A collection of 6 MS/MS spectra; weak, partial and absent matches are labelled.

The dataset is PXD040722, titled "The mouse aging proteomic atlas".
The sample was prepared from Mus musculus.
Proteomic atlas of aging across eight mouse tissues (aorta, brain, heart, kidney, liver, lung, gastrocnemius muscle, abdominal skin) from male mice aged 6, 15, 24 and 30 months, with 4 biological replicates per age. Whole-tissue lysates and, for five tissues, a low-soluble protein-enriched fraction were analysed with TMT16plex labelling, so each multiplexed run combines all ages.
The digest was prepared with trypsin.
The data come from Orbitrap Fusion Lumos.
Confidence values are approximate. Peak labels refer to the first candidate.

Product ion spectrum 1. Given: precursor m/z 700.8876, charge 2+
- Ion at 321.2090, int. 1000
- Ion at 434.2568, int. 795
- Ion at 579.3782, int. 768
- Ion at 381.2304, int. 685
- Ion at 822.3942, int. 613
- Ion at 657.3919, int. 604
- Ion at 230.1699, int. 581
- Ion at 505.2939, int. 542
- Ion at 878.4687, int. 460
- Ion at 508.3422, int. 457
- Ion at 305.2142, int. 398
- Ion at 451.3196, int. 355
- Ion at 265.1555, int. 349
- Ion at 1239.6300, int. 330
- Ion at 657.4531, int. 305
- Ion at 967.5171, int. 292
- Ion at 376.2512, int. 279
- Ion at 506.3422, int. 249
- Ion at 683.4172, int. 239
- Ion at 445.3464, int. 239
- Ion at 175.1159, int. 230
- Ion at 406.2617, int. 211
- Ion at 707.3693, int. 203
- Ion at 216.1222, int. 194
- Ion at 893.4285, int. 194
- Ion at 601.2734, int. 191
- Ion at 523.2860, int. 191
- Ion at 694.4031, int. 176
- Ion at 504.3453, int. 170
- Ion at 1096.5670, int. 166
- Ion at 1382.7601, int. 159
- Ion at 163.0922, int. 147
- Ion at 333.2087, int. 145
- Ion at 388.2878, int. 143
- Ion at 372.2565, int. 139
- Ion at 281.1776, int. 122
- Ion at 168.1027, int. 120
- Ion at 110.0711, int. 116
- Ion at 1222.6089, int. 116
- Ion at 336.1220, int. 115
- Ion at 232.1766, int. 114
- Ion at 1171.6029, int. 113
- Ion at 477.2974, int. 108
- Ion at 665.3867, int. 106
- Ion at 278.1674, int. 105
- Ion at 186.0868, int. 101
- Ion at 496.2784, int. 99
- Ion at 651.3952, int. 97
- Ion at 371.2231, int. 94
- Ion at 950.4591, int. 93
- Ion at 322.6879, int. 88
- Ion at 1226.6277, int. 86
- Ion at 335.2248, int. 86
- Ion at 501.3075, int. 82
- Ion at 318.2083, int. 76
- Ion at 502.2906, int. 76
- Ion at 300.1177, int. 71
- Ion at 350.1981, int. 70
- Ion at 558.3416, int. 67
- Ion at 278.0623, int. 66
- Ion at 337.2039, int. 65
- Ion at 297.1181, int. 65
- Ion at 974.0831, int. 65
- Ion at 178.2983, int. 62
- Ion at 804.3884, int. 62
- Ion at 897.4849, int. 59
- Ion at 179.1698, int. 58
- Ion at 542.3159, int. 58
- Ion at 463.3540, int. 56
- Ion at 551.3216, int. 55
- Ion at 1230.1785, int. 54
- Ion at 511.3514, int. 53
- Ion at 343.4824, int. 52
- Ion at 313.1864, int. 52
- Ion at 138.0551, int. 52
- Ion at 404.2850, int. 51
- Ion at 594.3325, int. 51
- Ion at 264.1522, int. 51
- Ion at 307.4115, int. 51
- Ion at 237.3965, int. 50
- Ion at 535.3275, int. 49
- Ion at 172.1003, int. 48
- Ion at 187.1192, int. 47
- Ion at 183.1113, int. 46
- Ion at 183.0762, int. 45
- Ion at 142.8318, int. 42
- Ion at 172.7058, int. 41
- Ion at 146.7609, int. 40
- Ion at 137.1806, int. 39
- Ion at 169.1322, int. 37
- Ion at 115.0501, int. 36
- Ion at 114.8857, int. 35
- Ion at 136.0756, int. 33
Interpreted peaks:
305.2142,intact tag
406.2617,a1
434.2568,b1
451.3196,y1
477.2974,a2
505.2939,b2
508.3422,y2
579.3782,y3
694.4031,y4
707.3693,b3
804.3884,b4-H2O
822.3942,b4
878.4687,y5-H2O
893.4285,b5
950.4591,b6
967.5171,y6
Peptide: (tmtpro)-EAW(ox)DAGK(tmtpro) (confidence 90%)

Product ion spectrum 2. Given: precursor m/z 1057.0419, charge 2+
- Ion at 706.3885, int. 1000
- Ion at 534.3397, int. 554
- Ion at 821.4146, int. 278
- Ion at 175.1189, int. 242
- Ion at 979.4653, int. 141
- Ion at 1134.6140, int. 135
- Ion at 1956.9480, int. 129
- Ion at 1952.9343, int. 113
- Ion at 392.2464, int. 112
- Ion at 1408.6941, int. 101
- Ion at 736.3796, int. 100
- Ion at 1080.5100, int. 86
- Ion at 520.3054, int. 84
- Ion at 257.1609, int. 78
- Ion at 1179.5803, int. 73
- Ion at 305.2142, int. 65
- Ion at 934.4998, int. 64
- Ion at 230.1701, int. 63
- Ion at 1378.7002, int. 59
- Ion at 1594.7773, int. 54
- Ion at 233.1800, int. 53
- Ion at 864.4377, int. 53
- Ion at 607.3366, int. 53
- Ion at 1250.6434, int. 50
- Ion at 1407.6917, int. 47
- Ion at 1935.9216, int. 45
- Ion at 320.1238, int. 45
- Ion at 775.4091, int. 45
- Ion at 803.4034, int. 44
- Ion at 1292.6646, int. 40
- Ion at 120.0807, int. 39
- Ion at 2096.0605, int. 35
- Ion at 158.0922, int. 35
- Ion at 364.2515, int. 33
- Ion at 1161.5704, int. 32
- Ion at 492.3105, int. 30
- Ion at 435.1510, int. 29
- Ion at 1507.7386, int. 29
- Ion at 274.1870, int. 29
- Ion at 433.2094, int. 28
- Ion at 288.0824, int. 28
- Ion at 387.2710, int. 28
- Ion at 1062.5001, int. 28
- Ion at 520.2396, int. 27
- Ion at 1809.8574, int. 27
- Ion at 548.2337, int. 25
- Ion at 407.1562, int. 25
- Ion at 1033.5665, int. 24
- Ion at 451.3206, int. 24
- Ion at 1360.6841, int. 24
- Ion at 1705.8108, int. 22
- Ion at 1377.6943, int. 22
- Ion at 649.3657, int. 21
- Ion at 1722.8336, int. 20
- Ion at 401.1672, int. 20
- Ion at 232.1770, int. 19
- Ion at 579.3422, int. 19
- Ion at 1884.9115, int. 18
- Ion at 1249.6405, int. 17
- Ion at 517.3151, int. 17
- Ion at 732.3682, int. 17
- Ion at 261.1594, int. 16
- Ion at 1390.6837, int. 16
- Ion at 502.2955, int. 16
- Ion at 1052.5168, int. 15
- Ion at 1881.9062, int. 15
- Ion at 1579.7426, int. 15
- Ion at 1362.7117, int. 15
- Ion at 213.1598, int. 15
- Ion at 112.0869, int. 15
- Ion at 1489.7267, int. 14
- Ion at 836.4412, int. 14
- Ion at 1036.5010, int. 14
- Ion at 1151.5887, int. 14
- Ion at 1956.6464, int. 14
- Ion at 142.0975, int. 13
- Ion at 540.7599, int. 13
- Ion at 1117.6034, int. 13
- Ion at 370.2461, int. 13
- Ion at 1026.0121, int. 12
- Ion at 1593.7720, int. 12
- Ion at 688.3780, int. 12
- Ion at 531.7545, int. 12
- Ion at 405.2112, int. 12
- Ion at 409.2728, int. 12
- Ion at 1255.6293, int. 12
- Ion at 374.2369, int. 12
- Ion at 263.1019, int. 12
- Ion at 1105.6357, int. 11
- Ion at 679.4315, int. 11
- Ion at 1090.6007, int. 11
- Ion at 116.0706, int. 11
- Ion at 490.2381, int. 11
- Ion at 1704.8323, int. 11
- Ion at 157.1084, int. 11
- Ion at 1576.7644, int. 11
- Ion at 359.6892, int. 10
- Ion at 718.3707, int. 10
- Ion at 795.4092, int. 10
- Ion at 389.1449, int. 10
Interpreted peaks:
112.0869,imm(R-NH3)
120.0807,imm(F)
157.1084,y1-H2O
158.0922,y1-NH3
175.1189,y1
213.1598,int. VL
257.1609,y2-NH3
261.1594,int. FI
263.1019,int. DF
274.1870,y2
288.0824,int. N(deam)GD
305.2142,intact tag
320.1238,int. GDF
364.2515,a1
370.2461,y3-NH3
387.2710,y3
392.2464,b1
401.1672,int. LN(deam)GD
433.2094,int. GDFI
435.1510,int. N(deam)GDF
492.3105,a2
502.2955,b2-H2O
517.3151,y4-NH3
520.3054,b2
534.3397,y4
579.3422,a3
607.3366,b3
649.3657,y5
688.3780,y6-H2O
706.3885,y6
718.3707,b4-H2O
736.3796,b4
803.4034,y7-H2O
821.4146,y7
836.4412,a5
864.4377,b5
934.4998,y8
979.4653,b6
1033.5665,y9
1052.5168,a7
1062.5001,b7-H2O
1080.5100,b7
1134.6140,y10
1151.5887,a8
1161.5704,b8-H2O
1179.5803,b8
1249.6405,y11
1292.6646,b9
1360.6841,y12-NH3
1377.6943,y12
1407.6917,b10
1489.7267,y13-NH3
1579.7426,b12
1593.7720,y14
Peptide: (tmtpro)-SQSEQDTVLN(deam)GDFIVR (confidence 99%)

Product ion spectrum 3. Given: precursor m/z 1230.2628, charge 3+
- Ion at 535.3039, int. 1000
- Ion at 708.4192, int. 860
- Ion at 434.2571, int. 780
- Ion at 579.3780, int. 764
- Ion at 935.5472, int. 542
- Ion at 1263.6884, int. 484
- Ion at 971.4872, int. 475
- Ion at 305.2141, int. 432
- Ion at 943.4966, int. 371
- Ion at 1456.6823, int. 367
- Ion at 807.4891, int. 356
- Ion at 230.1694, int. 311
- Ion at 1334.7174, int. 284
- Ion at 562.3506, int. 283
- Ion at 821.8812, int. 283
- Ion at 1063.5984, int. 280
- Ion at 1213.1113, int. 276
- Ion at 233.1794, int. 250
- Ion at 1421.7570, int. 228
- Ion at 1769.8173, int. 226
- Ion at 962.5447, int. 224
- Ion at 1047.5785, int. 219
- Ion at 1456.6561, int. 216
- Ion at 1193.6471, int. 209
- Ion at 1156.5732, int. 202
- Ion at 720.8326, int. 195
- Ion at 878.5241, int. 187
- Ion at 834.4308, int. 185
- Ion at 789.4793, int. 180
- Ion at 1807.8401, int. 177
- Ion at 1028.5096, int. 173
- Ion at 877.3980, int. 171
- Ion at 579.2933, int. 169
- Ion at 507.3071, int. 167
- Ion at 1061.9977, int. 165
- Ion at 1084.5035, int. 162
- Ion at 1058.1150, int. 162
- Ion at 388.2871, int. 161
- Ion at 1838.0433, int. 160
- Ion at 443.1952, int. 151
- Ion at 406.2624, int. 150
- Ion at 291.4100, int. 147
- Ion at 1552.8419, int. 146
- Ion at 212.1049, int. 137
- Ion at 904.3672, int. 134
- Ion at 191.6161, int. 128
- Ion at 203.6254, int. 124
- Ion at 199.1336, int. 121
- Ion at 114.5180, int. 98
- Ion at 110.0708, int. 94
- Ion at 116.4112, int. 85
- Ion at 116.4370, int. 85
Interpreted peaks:
110.0708,imm(H)
305.2141,intact tag
406.2624,a1
434.2571,b1
507.3071,a2
535.3039,b2
562.3506,y2-NH3
579.3780,y2
708.4192,y3
789.4793,y4-H2O
807.4891,y4
834.4308,b4
878.5241,y5
935.5472,y6
943.4966,a5
971.4872,b5
1028.5096,b6
1063.5984,y7
1156.5732,b7
1263.6884,y9
1334.7174,y10
1421.7570,y11
1456.6823,b10
1769.8173,b13
Peptide: (tmtpro)-ETPW(ox)HGQGQDQGQGPSQESAAEQGAVEK(tmtpro)Q (confidence 40%); else (tmtpro)-ETP(ox)WHGQGQDQGQGPSQESAAEQGAVEK(tmtpro)Q (confidence 35%)
The doubt is over which residue is modified.

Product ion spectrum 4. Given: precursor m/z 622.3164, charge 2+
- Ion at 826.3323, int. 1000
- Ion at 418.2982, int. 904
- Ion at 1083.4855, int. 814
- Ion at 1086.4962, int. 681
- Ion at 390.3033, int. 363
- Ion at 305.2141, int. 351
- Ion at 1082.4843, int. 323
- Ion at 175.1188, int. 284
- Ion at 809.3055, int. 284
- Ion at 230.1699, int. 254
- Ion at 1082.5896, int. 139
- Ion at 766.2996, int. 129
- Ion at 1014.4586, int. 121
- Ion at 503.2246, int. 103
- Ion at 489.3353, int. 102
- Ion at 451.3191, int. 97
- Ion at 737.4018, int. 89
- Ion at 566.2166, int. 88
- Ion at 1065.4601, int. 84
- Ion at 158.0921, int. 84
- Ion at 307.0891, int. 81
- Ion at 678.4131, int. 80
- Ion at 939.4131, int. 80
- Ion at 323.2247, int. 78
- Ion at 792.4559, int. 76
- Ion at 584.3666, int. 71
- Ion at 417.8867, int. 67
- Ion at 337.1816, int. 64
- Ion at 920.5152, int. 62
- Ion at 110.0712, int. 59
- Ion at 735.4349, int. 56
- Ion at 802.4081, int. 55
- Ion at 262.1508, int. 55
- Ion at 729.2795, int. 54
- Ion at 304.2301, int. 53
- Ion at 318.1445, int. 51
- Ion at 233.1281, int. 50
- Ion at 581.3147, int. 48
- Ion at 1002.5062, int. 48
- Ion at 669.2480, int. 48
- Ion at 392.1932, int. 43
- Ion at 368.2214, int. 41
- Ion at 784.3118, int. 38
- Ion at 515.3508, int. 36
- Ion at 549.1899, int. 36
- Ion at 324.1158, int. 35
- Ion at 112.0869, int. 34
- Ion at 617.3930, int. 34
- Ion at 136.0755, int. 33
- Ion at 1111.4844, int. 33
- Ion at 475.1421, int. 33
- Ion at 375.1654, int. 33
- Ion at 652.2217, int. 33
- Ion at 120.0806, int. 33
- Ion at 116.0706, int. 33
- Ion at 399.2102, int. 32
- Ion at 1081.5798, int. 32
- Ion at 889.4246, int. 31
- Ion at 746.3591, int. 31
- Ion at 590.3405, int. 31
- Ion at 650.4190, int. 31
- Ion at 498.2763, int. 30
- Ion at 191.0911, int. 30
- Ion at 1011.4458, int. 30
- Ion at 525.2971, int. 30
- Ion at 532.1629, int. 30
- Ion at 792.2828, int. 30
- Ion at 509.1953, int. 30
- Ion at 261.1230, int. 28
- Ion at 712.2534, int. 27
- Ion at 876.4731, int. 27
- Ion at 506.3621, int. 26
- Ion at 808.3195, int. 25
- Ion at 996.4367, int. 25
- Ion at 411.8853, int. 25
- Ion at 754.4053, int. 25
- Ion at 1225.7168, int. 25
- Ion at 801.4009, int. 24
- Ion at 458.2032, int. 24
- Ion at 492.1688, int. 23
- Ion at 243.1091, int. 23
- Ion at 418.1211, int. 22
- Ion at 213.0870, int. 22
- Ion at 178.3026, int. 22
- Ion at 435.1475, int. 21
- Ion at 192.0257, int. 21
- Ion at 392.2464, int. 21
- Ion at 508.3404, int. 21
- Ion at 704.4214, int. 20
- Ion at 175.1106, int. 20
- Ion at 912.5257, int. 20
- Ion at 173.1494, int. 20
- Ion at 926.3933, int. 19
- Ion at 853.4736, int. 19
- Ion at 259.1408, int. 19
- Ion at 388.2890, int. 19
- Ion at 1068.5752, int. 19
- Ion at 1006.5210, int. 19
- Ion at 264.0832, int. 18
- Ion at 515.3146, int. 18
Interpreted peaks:
112.0869,imm(R-NH3)
136.0755,imm(Y)
158.0921,y1-NH3
175.1188,y1
233.1281,int. PY-CO
243.1091,int. GGQ
261.1230,int. PY
305.2141,intact tag
307.0891,y2-NH3
318.1445,int. PYG
324.1158,y2
375.1654,int. PYGG
390.3033,a1
418.2982,b1
435.1475,y3-NH3
492.1688,y4-NH3
503.2246,int. PYGGQ
509.1953,y4
515.3508,b2
549.1899,y5-NH3
566.2166,y5
650.4190,a3
652.2217,int. PYGGQC[+45.9877]
678.4131,b3
712.2534,y6-NH3
729.2795,y6
735.4349,b4
792.4559,b5
809.3055,y7-NH3
826.3323,y7
920.5152,b6
Peptide: [+304.2071]-LPYGGQC[+45.9877]R (confidence 90%)

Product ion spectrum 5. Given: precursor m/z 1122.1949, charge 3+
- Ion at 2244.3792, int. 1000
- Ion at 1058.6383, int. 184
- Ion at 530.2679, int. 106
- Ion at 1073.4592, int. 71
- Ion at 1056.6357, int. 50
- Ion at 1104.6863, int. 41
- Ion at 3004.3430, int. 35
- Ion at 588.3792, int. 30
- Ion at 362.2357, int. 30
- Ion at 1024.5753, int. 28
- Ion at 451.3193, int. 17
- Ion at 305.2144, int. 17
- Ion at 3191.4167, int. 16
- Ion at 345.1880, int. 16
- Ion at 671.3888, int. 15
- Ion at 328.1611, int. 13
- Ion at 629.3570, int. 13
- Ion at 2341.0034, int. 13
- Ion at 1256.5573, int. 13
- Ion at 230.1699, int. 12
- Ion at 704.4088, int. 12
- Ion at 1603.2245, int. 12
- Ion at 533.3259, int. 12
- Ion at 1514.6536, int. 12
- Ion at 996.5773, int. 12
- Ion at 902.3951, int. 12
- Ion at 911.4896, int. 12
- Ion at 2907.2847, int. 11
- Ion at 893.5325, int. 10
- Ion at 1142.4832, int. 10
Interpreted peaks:
305.2144,intact tag
328.1611,y3-NH3
345.1880,y3
362.2357,b1
530.2679,y5
629.3570,b4
902.3951,y9
911.4896,b7
996.5773,a8
1024.5753,b8
1073.4592,y11
1514.6536,y15
2341.0034,y24
Peptide: (tmtpro)-GPP(ox)GPQGLP(ox)GQP(ox)GTAGEP(ox)GRDGNP(ox)GSDGQP(ox)GR (confidence 35%)

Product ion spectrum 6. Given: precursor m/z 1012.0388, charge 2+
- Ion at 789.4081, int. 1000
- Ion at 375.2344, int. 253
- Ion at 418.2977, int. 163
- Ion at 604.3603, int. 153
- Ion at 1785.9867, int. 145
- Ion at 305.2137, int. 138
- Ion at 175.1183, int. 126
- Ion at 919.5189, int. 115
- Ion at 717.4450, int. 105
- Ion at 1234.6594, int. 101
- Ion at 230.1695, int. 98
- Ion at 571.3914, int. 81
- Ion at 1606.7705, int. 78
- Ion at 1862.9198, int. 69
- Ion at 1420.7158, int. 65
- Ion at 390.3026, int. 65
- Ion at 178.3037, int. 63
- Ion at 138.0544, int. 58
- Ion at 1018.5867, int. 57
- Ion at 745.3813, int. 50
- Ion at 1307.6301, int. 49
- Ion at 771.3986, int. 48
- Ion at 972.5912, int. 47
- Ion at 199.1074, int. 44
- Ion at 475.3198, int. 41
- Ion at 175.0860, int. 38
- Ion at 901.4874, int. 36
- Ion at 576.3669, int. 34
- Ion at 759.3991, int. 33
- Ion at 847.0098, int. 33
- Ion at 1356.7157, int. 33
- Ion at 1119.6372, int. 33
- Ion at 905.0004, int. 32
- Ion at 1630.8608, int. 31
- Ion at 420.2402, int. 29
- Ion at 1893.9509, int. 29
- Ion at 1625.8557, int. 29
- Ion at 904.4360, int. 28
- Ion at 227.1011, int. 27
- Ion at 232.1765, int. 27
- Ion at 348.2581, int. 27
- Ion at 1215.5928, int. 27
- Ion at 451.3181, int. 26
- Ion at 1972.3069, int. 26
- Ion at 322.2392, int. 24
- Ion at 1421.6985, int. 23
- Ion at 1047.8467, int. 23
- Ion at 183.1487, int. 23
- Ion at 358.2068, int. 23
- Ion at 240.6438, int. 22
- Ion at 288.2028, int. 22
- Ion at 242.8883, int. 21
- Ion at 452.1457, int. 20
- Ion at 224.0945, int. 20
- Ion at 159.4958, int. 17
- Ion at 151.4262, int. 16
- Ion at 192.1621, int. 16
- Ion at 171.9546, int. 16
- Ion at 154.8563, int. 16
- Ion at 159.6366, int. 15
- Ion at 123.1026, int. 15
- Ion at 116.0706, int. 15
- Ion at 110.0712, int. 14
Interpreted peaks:
175.1183,y1
199.1074,int. PT
288.2028,y2
305.2137,intact tag
358.2068,y3-NH3
375.2344,y3
390.3026,a1
418.2977,b1
475.3198,b2
576.3669,a3
604.3603,b3
717.4450,b4
771.3986,y7-H2O
789.4081,y7
904.4360,y8
919.5189,b5
1018.5867,b6
1119.6372,b7
1234.6594,b8
Peptide: (tmtpro)-LGELW(ox)VTDPTTDSLR (confidence 90%)